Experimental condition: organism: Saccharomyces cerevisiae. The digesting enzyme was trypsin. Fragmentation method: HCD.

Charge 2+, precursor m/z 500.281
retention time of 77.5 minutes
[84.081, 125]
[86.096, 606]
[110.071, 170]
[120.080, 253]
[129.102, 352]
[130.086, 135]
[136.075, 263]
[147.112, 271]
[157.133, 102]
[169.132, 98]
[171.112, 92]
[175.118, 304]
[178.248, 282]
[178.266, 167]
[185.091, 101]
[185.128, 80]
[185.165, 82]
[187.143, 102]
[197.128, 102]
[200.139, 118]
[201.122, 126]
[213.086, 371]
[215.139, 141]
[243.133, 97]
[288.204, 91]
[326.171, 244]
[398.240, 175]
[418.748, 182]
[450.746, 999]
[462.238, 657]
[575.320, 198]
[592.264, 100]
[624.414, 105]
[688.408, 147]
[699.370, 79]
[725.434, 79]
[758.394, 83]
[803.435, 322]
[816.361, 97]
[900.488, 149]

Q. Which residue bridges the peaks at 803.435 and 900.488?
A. Observed difference: 97.053. Matching residue: proline (P). Residue mass: 97.053.

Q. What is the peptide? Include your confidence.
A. VPDLLPM[+15.9949]AK, probability 0.99

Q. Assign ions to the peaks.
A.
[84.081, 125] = imm(K-NH3)
[86.096, 606] = imm(L/I)
[110.071, 170] = ?
[120.080, 253] = ?
[129.102, 352] = y1-H2O
[130.086, 135] = y1-NH3
[136.075, 263] = ?
[147.112, 271] = y1
[157.133, 102] = ?
[169.132, 98] = a2
[171.112, 92] = ?
[175.118, 304] = ?
[178.248, 282] = ?
[178.266, 167] = ?
[185.091, 101] = int PD-CO
[185.128, 80] = ?
[185.165, 82] = ?
[187.143, 102] = ?
[197.128, 102] = b2
[200.139, 118] = y2-H2O
[201.122, 126] = y2-NH3
[213.086, 371] = int PD
[215.139, 141] = ?
[243.133, 97] = ?
[288.204, 91] = ?
[326.171, 244] = int PDL
[398.240, 175] = y4-CH4SO
[418.748, 182] = y8-CH4SO(2+)
[450.746, 999] = y8(2+)
[462.238, 657] = y4
[575.320, 198] = y5
[592.264, 100] = ?
[624.414, 105] = ?
[688.408, 147] = y6
[699.370, 79] = ?
[725.434, 79] = ?
[758.394, 83] = ?
[803.435, 322] = y7
[816.361, 97] = ?
[900.488, 149] = y8

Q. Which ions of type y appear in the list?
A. y1, y4, y5, y6, y7 and y8.

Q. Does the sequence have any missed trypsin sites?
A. The peptide contains none.

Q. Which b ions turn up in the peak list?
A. b2.

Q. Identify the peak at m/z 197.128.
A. Peak m/z 197.128 -> b2: the first 2 residues (VP), charge 1+.